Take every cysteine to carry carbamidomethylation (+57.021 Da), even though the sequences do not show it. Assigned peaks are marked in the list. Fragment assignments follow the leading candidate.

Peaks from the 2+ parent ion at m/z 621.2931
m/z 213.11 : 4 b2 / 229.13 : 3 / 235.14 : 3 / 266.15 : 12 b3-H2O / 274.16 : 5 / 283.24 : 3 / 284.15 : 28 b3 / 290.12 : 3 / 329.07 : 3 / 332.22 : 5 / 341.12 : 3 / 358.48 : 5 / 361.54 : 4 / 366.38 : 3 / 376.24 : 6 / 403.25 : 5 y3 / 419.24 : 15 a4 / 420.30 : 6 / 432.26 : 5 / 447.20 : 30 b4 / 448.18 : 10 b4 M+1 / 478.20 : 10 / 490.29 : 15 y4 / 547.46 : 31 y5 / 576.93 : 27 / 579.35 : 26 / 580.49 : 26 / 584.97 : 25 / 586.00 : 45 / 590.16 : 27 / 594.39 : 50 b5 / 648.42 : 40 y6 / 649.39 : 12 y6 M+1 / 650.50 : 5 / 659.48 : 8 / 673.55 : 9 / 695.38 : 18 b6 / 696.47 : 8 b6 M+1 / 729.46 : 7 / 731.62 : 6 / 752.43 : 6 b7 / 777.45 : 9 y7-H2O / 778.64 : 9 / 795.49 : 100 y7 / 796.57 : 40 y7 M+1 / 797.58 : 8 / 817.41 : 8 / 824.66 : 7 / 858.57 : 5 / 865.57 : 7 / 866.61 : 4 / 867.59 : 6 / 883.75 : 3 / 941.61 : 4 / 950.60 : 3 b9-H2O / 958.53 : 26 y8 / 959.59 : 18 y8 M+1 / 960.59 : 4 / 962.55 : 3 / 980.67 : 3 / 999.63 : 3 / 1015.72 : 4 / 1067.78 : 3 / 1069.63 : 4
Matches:
  DPAYFTGSEVR: 0.99
PTMs: none
Molecular formula: C55H80N14O19
Theoretical neutral mass: 1240.5724 Da
Bonds covered: 7 of 10

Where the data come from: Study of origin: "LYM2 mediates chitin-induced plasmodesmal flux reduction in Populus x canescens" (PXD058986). The sample comes from Populus tremula x Populus alba. The study asks whether poplar LYM2 paralogs and PcLYM2-2 splice variants are made as proteins and bind chitin. Leaf protein extracts of soil-grown grey poplar were enriched on chitin magnetic beads, and the pull-downs were separated by SDS-PAGE, digested in-gel and analysed by LC-MS/MS; there is no control group. Conditions of this sample: strain: INRA 717-1B4; material: leaf; extract: chitin bead affinity pull-down, SDS-PAGE gel slice in-gel tryptic digest. Peptides were produced with trypsin as the protease. The measurements were made on LTQ Orbitrap Velos. MS2 resolution: low (0.5 m/z tolerance).